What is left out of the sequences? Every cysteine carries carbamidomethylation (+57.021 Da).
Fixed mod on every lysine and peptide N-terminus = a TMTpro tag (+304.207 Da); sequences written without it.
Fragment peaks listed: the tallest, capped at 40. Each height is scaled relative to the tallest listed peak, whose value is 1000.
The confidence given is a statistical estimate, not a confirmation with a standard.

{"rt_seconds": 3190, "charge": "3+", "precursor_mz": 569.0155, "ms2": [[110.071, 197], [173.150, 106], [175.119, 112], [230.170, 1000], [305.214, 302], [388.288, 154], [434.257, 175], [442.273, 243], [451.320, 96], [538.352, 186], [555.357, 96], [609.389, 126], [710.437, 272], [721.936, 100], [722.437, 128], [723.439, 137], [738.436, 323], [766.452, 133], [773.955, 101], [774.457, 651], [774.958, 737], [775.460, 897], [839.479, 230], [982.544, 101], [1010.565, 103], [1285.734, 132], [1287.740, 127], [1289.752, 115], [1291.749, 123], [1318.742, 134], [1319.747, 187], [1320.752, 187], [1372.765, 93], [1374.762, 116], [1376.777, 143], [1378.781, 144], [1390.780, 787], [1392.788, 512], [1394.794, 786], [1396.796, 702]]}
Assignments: 538.35 (y_2); 609.39 (y_3); 710.44 (y_4); 839.48 (y_5); 434.26 (b_1); 305.21 (tag ion)
Peptide call: EKETAKS
ID confidence: highly likely
Chemical formula: C56[13C]21H132N12[15N]6O23; Theoretical neutral mass: 1704.0239 Da; Mass error: +0.4 ppm; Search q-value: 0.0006; Order not shown by the fragments: K6-S7

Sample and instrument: Species sampled: Homo sapiens. Proteins were digested with trypsin. Mass spectrometer Orbitrap Exploris 480, fragmentation HCD.